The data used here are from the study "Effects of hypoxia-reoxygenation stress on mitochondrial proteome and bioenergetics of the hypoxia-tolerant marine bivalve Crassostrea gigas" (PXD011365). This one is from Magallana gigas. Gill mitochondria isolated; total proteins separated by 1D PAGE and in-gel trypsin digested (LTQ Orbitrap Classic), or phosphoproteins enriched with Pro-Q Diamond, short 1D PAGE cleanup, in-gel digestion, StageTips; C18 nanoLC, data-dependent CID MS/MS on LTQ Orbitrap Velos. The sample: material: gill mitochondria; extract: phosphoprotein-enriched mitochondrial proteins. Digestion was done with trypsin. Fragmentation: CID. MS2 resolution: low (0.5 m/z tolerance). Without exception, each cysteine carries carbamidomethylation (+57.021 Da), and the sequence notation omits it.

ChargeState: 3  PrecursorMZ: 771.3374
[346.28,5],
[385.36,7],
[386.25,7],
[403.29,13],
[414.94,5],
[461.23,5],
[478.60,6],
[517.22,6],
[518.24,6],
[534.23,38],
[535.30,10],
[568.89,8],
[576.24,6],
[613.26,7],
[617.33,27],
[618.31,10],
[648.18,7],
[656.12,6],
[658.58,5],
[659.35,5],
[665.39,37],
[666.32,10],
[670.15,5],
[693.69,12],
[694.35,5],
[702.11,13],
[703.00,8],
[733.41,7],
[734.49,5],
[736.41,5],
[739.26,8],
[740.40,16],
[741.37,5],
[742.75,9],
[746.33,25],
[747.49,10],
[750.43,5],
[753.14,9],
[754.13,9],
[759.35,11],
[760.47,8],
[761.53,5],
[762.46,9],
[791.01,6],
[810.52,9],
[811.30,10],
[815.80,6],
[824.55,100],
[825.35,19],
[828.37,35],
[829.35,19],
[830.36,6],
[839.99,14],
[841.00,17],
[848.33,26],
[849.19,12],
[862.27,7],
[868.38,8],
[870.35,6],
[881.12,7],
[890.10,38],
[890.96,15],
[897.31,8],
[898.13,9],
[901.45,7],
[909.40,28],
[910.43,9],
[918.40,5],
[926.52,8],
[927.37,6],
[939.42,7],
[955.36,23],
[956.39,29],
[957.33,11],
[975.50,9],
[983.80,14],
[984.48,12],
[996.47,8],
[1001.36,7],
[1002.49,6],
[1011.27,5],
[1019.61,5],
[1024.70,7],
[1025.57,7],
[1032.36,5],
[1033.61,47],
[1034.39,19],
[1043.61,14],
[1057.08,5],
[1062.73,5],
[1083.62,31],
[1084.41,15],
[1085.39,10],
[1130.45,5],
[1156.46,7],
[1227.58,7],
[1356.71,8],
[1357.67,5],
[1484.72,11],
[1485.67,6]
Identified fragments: 346.28: b3, 403.29: y3, 461.23: b4, 517.22: y4-NH3, 518.24: b5, 534.23: y4, 535.30: y4 M+1, 617.33: b6, 618.31: b6 M+1, 665.39: y5, 666.32: y5 M+1, 702.11: y11^2+, 742.75: b13^2+, 746.33: b7, 747.49: b7 M+1, 811.30: y6-NH3, 824.55: b14^2+, 828.37: y6, 829.35: y6 M+1, 848.33: y13^2+, 890.10: b15^2+, 898.13: y14^2+, 909.40: b8, 910.43: b8 M+1, 926.52: y15^2+, 939.42: y7-NH3, 955.36: b16^2+, 956.39: y7, 957.33: y7 M+1, 983.80: y16^2+, 996.47: b9, 1033.61: y17^2+, 1083.62: b18^2+, 1227.58: b11, 1356.71: b12, 1357.67: b12 M+1, 1484.72: b13, 1485.67: b13 M+1
ID: FVVDGVEYSCAEQYMMQQK
Assignment confidence: 99%
PTMs: only the fixed ones; Backbone bonds with an ion: 15 of 18; Neutral mass: 2310.990 Da